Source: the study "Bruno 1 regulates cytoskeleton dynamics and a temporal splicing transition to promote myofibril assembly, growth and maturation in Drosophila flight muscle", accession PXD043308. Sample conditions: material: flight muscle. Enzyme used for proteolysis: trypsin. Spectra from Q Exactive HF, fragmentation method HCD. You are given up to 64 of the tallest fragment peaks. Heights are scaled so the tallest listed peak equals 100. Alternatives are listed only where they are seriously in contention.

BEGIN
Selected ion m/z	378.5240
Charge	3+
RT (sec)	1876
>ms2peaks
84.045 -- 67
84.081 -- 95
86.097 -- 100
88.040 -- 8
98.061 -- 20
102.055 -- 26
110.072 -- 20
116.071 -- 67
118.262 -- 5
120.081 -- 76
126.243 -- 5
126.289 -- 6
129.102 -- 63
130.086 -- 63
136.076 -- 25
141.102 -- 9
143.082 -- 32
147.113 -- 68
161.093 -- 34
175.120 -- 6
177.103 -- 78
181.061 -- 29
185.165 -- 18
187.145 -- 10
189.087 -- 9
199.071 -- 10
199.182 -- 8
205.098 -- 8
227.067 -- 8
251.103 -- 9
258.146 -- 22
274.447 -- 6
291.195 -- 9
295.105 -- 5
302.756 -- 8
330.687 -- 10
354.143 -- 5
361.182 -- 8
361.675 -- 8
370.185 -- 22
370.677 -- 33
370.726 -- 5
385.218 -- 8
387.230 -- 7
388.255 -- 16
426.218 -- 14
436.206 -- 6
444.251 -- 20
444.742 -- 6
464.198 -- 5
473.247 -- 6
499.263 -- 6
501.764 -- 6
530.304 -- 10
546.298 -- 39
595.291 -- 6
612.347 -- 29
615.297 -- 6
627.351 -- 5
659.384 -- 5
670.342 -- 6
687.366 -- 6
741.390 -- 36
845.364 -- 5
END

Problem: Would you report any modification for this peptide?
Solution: No, there is none to report.

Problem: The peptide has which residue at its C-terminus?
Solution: Lysine, symbol K.

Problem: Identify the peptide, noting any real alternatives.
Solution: STGFESHLQK
Est. probability: 0.98

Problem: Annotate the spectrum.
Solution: imm. E-H2O = 84.045, imm. K-NH3 = 84.081, imm. L/I = 86.097, imm. E = 102.055, imm. H = 110.072, imm. F = 120.081, y1-H2O = 129.102, y1-NH3 = 130.086, y1 = 147.113, a2 = 161.093, b2 = 189.087, y2-NH3 = 258.146, int(ESH) = 354.143, y3 = 388.255, y8²⁺ = 473.247, y5 = 612.347, y6 = 741.390

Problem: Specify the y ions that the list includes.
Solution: y1, y3, y5, y6 and y8.

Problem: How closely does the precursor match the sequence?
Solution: Since the calculated m/z is 378.5244, the error works out to -1.0 ppm.

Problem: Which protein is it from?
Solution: IP04554p (Q4QPU9), residues 32 to 41; number of other genes with the same peptide: 1.